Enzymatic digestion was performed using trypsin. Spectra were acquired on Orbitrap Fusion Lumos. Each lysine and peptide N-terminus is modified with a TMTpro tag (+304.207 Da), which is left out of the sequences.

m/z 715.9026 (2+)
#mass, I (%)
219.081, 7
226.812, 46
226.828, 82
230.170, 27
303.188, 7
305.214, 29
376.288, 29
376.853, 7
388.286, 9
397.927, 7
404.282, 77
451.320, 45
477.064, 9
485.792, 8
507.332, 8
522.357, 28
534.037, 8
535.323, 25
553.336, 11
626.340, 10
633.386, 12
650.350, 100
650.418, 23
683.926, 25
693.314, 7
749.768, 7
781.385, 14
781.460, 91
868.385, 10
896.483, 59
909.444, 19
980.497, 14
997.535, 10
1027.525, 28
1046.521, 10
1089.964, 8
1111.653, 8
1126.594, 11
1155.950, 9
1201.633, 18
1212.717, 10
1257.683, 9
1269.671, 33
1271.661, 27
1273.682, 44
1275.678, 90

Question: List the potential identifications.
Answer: VMN[Deamidated]MQAK (prob. 99%)

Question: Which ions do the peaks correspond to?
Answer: 451.320 = y(1) +K, 522.357 = y(2) +A, 650.418 = y(3) +Q, 781.460 = y(4) +M, 896.483 = y(5) +N[Deamidated], 1027.525 = y(6) +M, 404.282 = b(1) +V, 535.323 = b(2) +M, 650.350 = b(3) +N[Deamidated], 781.385 = b(4) +M, 909.444 = b(5) +Q, 633.386 = y(3)-NH3, 376.288 = a(1), 507.332 = a(2), 305.214 = intact tag

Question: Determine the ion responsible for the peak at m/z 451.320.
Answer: The annotation at m/z 451.320 is y(1), which stands for the last residue (K), charge 1+.